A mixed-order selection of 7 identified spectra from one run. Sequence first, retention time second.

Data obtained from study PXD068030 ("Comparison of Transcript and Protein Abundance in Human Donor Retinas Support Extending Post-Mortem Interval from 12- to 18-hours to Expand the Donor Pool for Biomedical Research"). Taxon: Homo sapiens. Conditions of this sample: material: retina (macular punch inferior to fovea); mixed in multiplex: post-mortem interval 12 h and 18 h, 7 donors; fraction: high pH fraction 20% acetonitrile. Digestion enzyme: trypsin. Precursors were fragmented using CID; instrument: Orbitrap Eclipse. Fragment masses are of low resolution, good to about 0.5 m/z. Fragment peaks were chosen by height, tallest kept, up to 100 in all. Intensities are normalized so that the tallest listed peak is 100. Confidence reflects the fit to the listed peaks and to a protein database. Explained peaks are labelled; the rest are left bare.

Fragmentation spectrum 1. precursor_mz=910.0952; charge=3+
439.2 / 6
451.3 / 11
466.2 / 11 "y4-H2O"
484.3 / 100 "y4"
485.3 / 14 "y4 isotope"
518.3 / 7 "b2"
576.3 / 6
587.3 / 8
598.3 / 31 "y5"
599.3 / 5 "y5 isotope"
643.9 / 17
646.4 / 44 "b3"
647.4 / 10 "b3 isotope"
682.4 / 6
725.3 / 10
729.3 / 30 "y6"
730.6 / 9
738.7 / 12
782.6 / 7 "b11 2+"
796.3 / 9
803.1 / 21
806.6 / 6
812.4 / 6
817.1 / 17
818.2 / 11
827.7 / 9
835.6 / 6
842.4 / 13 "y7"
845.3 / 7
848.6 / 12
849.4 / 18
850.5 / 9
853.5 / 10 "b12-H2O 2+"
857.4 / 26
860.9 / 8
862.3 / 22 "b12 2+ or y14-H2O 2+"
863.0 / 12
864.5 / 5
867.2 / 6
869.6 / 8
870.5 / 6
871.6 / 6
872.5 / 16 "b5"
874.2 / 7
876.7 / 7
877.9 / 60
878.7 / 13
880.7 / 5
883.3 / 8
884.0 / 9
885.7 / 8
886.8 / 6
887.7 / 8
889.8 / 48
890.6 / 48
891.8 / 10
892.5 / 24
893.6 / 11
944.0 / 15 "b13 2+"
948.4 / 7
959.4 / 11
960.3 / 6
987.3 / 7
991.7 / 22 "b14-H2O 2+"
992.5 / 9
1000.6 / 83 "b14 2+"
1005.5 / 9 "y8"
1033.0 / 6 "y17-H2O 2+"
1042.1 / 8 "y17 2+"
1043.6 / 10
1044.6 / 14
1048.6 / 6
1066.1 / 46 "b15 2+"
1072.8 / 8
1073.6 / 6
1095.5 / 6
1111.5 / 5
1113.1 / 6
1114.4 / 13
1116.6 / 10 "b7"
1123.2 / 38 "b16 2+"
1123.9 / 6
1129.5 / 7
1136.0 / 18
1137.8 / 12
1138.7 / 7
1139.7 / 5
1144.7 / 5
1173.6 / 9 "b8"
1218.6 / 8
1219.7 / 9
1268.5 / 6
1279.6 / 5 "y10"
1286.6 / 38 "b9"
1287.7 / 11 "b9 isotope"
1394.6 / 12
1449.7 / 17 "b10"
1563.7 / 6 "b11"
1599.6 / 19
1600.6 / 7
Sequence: (+304.21)-NVQPEDEGIYNC(+57.02)YIMNPPDR
Probability: 99%
Could also be: -
RT (min): 66.9

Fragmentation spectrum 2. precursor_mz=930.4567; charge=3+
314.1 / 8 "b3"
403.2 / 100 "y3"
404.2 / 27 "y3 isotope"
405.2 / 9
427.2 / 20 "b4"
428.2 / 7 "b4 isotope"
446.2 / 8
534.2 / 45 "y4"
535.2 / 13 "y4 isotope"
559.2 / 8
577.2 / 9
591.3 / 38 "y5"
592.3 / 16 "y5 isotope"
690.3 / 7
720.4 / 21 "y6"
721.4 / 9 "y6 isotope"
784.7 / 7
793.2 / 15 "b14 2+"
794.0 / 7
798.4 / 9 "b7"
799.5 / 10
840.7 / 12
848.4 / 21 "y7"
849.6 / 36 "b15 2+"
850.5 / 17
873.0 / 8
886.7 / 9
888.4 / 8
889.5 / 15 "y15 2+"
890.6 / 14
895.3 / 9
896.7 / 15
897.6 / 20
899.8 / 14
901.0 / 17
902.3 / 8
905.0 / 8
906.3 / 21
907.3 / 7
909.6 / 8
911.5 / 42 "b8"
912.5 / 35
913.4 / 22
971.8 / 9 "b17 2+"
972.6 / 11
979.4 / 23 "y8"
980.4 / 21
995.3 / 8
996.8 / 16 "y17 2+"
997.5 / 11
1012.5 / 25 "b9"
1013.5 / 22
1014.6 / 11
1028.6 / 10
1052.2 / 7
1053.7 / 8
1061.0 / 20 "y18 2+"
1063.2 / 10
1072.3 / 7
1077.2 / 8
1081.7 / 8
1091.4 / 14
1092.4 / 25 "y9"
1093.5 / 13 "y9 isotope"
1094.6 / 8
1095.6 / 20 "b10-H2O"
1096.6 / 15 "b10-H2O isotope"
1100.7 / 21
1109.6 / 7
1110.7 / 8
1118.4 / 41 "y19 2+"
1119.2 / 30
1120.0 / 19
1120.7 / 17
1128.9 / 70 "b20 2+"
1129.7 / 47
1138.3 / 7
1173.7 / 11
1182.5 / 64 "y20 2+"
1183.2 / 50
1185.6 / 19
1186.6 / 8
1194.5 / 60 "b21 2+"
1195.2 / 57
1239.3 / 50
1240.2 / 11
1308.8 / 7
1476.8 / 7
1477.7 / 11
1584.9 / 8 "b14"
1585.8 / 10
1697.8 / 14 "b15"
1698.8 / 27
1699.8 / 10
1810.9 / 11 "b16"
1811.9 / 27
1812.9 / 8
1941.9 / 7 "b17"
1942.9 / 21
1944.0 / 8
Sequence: (+42.01)-ASLLQDQLTTDQDLLLMQEGMPMR
Probability: 99%
Could also be: -
RT (min): 117.0

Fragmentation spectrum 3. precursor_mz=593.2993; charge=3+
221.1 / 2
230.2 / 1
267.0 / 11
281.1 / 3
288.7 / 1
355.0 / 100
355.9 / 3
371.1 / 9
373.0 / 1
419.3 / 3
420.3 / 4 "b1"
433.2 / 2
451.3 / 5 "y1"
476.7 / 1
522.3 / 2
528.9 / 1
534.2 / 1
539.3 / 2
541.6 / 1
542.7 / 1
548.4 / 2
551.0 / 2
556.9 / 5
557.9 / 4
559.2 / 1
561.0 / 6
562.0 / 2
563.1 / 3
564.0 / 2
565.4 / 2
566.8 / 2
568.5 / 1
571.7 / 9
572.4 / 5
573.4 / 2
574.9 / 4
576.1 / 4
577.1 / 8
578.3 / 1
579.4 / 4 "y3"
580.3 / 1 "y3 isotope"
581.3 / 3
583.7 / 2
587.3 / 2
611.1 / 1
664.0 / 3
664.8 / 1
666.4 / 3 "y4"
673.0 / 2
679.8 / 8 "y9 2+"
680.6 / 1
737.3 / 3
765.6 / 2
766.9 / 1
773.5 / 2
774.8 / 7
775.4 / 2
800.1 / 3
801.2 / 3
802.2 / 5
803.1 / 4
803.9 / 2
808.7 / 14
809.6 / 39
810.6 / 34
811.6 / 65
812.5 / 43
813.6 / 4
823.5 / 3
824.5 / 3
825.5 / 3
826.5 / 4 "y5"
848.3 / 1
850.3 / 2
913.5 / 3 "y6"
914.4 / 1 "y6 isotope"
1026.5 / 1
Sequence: (+304.21)-DRC(+57.02)ESC(+57.02)SGAK(+304.21)
Probability: 99%
Could also be: -
RT (min): 21.1

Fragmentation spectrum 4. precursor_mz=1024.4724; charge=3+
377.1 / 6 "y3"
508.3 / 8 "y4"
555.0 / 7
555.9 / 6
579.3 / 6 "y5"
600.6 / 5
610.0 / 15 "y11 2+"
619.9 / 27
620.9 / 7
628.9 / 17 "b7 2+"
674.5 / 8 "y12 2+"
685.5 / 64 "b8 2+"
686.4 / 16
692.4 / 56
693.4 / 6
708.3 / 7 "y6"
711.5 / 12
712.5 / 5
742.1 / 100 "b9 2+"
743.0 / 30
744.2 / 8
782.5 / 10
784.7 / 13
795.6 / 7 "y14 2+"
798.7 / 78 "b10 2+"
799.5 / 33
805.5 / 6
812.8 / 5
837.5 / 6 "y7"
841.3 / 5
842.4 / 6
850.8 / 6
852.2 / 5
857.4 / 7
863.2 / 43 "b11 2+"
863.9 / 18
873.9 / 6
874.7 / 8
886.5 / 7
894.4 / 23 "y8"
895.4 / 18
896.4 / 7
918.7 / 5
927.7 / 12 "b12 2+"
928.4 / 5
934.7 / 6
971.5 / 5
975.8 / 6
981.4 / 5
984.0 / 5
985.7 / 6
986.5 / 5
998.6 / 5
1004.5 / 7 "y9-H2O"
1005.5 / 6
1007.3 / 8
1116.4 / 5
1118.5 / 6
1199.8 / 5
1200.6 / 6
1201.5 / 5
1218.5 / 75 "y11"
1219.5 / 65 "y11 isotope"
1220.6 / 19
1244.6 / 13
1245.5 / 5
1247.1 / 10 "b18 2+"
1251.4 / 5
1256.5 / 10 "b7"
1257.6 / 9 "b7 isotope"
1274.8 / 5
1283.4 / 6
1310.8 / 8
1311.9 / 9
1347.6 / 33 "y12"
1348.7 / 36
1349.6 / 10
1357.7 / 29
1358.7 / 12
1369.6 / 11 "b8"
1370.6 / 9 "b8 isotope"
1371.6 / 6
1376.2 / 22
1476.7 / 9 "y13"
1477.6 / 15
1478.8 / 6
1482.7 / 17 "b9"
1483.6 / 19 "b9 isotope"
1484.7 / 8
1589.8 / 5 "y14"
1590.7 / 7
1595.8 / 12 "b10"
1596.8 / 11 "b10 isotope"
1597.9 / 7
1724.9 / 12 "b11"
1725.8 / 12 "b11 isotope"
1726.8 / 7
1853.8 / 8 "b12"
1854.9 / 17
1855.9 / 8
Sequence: (+304.21)-DWEC(+57.02)MTELLLEEPVQGEEAMSDR
Probability: 99%
Could also be: -
RT (min): 105.1

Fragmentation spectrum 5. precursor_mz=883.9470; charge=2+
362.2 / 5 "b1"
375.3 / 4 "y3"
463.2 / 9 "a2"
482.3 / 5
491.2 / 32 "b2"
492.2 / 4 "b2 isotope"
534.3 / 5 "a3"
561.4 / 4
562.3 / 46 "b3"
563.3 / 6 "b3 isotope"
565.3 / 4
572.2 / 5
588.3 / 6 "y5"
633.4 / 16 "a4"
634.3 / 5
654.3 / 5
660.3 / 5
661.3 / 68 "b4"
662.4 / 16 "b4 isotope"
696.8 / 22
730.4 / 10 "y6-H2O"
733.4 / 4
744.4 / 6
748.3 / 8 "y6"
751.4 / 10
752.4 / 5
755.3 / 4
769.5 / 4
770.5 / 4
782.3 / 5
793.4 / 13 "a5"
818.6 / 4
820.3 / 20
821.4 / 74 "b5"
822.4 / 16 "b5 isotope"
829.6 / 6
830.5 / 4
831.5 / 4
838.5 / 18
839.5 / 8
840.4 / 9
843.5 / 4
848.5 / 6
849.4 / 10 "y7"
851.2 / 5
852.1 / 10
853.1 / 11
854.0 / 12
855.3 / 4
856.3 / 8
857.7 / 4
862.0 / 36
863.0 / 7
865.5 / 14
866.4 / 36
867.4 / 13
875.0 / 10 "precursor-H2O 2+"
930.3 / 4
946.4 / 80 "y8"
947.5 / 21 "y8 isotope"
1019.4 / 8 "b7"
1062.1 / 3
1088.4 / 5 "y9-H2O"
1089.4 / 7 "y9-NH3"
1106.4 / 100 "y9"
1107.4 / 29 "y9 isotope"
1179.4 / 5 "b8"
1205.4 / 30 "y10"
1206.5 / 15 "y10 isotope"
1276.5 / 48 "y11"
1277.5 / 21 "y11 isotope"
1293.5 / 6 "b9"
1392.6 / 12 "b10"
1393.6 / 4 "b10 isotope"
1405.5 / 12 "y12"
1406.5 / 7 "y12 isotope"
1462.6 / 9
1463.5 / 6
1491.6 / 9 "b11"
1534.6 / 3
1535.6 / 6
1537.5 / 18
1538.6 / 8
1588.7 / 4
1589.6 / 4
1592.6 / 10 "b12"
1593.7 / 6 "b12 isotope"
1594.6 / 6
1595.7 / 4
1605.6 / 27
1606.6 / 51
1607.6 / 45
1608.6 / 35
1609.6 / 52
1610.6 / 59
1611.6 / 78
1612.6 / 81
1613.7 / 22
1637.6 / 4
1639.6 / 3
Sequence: (+304.21)-GEAVC(+57.02)PTC(+57.02)NVVTR
Probability: 99%
Could also be: -
RT (min): 36.5

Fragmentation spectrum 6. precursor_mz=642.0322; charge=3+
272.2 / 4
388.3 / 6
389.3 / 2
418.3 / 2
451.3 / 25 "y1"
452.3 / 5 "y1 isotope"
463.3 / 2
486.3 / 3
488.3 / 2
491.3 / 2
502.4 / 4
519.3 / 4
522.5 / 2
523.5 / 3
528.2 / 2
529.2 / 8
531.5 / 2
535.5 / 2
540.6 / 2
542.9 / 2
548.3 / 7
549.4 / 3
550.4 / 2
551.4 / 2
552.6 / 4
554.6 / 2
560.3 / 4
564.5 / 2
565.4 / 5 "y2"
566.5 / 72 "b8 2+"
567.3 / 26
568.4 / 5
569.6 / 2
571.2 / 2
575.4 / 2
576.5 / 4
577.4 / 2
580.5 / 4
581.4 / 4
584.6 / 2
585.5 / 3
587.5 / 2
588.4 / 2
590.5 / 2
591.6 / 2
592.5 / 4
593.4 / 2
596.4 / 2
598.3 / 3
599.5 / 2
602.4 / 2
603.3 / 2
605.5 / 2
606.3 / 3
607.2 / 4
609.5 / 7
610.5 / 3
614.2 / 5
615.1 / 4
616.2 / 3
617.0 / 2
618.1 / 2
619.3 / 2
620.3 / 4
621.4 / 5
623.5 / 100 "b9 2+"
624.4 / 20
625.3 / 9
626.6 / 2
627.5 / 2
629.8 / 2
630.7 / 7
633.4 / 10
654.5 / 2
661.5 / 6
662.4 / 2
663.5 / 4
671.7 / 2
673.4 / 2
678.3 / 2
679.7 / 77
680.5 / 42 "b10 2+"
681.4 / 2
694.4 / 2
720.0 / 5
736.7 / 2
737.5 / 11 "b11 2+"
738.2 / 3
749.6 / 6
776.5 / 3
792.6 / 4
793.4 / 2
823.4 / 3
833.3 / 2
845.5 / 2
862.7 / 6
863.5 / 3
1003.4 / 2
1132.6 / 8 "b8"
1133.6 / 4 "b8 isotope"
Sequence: (+304.21)-SRSPSSPELNNK(+304.21)
Probability: 95%
Could also be: -
RT (min): 70.2

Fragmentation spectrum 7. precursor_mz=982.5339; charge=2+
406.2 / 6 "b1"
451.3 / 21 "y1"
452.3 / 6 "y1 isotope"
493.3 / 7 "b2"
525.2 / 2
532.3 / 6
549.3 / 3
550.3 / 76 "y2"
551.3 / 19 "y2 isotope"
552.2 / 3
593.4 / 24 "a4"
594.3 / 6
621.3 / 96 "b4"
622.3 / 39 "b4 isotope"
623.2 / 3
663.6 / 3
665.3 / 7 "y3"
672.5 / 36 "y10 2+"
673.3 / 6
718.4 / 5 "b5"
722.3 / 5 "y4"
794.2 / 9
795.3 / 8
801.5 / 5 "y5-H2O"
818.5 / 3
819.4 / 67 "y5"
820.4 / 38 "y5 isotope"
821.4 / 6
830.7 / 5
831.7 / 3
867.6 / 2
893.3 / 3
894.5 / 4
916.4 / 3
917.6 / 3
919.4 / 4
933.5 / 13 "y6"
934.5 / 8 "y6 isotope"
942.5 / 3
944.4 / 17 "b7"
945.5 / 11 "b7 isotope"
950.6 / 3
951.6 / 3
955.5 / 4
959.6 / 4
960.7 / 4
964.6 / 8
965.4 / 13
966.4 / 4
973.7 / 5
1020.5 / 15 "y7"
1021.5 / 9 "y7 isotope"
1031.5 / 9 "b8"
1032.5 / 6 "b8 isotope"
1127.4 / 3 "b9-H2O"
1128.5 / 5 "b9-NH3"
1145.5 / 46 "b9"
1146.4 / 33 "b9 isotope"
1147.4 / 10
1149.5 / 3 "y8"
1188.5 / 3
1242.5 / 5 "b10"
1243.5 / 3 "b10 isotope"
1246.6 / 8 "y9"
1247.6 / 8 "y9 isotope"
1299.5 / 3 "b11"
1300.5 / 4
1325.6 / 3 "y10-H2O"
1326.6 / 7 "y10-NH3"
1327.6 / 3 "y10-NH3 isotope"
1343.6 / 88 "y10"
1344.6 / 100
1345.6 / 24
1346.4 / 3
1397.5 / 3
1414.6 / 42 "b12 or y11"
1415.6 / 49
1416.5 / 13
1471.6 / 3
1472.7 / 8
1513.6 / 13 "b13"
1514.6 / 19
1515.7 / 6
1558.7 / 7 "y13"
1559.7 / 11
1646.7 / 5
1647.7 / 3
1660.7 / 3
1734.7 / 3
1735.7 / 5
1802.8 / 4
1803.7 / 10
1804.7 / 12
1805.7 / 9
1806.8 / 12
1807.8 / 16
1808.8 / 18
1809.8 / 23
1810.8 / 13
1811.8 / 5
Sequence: (+304.21)-TSGAPPESNPGDVK(+304.21)
Probability: 99%
Could also be: -
RT (min): 35.4